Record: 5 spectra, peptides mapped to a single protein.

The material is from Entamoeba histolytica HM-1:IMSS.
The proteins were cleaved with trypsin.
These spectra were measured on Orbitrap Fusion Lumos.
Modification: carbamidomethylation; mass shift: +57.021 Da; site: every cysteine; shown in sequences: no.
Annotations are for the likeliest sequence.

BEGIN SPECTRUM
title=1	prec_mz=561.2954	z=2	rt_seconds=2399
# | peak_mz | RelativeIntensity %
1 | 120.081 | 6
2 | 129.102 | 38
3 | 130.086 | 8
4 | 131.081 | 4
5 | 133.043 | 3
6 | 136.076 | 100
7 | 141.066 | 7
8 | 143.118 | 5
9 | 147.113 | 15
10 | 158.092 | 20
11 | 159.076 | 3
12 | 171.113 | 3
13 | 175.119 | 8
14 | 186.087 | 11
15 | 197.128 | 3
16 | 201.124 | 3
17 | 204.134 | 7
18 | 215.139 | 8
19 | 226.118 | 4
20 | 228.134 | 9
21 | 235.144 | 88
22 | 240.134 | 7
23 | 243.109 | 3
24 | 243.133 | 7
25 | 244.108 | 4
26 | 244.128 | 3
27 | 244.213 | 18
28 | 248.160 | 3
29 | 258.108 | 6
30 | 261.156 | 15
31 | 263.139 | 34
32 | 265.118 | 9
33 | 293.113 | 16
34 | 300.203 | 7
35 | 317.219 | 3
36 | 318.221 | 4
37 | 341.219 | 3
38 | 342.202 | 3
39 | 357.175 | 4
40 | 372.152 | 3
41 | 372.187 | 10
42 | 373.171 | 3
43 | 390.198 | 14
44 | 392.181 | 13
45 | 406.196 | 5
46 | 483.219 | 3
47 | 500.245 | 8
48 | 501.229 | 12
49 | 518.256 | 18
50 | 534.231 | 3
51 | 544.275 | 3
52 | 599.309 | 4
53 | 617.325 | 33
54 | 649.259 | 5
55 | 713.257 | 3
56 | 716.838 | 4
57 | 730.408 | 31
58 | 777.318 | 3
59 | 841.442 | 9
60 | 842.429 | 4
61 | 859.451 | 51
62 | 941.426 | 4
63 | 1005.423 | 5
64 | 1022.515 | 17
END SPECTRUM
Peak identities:
129.102,y1-H2O
130.086,y1-NH3
136.076,immonium Y
147.113,y1
215.139,internal EI-CO
228.134,internal VQ
235.144,a2
243.133,internal EI
244.128,y2-NH3
258.108,internal QE
261.156,y2
263.139,b2
265.118,internal YE-CO
293.113,internal YE
341.219,internal IVQ
342.202,internal EIV
357.175,internal VQE
372.152,internal QEN
372.187,y3-H2O
373.171,y3-NH3
390.198,y3
392.181,b3
406.196,internal YEI
500.245,y4-H2O
501.229,y4-NH3
518.256,y4
599.309,y5-H2O
617.325,y5
730.408,y6
841.442,y7-H2O
842.429,y7-NH3
859.451,y7
1022.515,y8
Proposed peptides:
- VYEIVQENK [0.99]

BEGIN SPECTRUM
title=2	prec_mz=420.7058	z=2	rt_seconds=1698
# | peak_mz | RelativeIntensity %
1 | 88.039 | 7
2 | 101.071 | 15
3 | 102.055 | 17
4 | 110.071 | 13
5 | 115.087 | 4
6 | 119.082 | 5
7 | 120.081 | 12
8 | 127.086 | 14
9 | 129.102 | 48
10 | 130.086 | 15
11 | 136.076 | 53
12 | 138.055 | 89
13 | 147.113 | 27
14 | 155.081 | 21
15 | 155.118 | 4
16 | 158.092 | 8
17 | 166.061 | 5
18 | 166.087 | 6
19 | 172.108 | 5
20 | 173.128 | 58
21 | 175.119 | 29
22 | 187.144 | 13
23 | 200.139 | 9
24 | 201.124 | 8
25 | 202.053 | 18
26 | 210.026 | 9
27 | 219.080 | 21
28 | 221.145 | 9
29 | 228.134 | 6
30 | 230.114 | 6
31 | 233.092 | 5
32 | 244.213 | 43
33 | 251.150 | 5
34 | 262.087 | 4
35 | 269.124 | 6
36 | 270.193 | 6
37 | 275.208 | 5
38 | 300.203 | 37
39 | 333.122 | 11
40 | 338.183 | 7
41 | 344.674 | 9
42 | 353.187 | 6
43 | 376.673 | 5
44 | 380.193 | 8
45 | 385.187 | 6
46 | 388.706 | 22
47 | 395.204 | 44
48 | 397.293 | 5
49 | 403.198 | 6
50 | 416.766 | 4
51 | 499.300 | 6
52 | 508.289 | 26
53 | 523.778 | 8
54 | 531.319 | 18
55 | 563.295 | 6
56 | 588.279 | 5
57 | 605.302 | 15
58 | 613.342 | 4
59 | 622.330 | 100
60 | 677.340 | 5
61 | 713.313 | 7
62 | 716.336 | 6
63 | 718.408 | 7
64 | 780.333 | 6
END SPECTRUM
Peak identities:
136.076,immonium Y
155.081,b2-CH4SO
158.092,y1-NH3
175.119,y1
219.080,b2
269.124,b3-CH4SO
333.122,b3
338.183,y2
353.187,y6-CH4SO²⁺
376.673,y6-NH3²⁺
385.187,y6²⁺
388.706,p-CH4SO²⁺
395.204,y3
508.289,y4
605.302,y5-NH3
622.330,y5
Proposed peptides:
- AM[Oxidation]NLGYR [0.99]

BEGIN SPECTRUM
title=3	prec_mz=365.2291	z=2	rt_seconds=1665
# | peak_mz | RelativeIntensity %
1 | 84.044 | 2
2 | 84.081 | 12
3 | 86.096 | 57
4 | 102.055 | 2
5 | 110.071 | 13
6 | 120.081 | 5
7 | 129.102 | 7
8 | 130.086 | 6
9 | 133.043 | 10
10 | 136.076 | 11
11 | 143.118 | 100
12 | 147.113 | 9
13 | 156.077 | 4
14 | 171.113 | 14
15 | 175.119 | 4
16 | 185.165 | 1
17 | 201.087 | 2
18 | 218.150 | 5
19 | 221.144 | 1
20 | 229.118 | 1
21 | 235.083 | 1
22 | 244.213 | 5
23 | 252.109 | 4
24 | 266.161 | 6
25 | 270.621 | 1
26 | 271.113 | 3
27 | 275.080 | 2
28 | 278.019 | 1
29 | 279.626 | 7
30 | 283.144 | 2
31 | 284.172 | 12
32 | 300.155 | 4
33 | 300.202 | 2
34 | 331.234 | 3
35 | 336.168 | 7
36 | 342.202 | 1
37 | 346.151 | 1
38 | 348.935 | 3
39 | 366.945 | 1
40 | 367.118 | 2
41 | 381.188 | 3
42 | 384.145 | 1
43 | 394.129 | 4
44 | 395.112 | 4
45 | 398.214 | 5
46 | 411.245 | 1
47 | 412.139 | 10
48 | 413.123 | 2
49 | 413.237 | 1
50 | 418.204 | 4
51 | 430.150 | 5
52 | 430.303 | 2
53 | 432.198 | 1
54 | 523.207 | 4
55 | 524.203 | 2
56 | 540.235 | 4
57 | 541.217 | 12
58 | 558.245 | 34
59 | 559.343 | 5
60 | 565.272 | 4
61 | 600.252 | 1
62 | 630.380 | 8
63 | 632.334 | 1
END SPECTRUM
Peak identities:
84.044,immonium E-H2O
84.081,immonium K-NH3
86.096,immonium L/I
102.055,immonium E
129.102,y1-H2O
130.086,y1-NH3
143.118,a2
147.113,y1
171.113,b2
201.087,internal AE
218.150,y2
229.118,internal EV
300.155,b3
331.234,y3
342.202,internal EVI
413.237,internal AEVI
430.303,y4
559.343,y5
630.380,y6
Proposed peptides:
- VAEVIAK [0.99]

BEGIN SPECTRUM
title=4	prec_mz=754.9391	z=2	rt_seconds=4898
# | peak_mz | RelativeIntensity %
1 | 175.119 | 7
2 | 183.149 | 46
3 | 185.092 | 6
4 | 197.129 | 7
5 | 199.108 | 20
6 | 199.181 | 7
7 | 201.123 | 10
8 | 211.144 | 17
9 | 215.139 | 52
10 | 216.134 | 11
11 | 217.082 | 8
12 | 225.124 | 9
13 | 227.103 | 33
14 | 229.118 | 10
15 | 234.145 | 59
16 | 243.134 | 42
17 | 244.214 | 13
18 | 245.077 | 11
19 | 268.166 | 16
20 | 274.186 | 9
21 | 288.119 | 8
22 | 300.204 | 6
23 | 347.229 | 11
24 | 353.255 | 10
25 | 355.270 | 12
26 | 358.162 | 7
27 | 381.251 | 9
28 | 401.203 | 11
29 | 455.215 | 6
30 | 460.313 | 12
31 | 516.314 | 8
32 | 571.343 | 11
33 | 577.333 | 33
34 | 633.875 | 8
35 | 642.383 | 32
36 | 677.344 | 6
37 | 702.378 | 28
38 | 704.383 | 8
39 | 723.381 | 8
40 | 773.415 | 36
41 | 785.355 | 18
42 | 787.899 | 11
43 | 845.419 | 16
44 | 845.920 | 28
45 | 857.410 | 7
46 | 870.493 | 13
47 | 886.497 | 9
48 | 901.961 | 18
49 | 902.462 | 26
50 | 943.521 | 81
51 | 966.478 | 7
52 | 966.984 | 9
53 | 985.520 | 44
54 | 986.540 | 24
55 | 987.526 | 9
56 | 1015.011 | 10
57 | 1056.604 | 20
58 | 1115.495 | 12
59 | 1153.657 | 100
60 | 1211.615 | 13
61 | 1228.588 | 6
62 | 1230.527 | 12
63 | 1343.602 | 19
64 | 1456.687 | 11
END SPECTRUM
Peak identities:
175.119,y1
215.139,a2
225.124,b2-H2O
243.134,b2
268.166,internal PIG
274.186,y2
381.251,internal LPIG
516.314,y4
577.333,y11²⁺
633.875,y12²⁺
702.378,y6
773.415,y7
886.497,y8
943.521,y9
1056.604,y10
1153.657,y11
Proposed peptides:
- EILPIGLAGELEVR [0.99]

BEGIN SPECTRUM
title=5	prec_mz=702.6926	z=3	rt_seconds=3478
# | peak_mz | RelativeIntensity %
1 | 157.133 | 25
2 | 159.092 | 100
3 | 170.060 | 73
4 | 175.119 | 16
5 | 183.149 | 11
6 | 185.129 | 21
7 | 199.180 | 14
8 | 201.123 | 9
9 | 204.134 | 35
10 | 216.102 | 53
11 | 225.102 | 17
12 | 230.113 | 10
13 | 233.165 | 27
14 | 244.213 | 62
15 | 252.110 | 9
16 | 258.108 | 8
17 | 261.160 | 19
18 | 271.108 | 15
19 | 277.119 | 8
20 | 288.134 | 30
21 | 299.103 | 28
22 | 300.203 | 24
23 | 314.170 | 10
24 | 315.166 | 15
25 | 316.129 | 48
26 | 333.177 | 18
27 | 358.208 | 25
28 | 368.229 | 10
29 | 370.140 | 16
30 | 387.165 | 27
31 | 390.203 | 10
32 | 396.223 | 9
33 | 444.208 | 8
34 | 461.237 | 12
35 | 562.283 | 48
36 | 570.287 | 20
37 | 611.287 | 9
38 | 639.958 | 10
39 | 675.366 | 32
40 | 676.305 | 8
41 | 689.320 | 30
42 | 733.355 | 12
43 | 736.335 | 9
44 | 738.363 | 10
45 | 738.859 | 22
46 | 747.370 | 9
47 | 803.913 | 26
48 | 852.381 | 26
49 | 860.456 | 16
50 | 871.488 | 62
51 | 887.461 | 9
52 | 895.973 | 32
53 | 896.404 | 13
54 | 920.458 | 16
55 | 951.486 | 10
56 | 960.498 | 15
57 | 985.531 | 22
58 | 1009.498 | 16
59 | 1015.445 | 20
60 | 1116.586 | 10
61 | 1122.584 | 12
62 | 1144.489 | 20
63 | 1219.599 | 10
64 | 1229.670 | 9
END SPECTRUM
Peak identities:
157.133,internal AL-CO
159.092,immonium W
185.129,internal AL
204.134,y2
230.113,internal TQ
252.110,internal NH
258.108,internal QE
288.134,a2
314.170,internal EAL
315.166,y3-H2O
316.129,b2
333.177,y3
387.165,b3
444.208,y4-NH3
461.237,y4
562.283,y5
675.366,y6
738.363,y13-H2O²⁺
738.859,y13-NH3²⁺
747.370,y13²⁺
803.913,y14²⁺
860.456,y15²⁺
871.488,y8
895.973,y16²⁺
951.486,y17-H2O²⁺
960.498,y17²⁺
985.531,y9
1122.584,y10
1219.599,y11-NH3
Proposed peptides:
- WEALIQENHNPVITQEGK [0.99]
Likely interfering peptide: AGGPILYYPDPNK, charge 2, m/z 702.86; its peaks: y3 358.208, b5 396.223, y5 570.287, y6 733.355, y8 1009.498

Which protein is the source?
Acyl-CoA synthetase, putative (EHI_135740, C4M964).

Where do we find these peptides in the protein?
VYEIVQENK (272-280), EILPIGLAGELEVR (377-390), WEALIQENHNPVITQEGK (545-562), AMNLGYR (836-842), VAEVIAK (893-899).

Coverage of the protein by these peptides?
They account for 55 of the protein's 1017 residues (5%).